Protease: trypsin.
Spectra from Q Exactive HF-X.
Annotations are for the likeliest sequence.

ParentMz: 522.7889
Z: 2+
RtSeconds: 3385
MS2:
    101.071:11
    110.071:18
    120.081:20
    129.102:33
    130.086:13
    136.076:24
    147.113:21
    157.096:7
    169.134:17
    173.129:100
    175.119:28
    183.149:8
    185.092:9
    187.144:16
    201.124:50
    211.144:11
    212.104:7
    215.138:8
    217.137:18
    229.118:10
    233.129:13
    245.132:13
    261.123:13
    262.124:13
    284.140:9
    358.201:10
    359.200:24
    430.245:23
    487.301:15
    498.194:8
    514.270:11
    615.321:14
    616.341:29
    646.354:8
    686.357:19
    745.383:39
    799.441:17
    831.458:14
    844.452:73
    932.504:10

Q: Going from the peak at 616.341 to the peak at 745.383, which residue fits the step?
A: Peak-to-peak difference 129.042; matches glutamate (E), residue mass 129.043.

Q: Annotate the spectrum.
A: 101.071: immonium Q; 173.129: a2; 175.119: y1; 201.124: b2; 229.118: internal VE; 487.301: y4; 514.270: prec-17^2; 616.341: y5; 745.383: y6; 844.452: y7

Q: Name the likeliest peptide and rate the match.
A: TVVEEAIQR (almost certain, 99%)

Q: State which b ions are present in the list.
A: b2.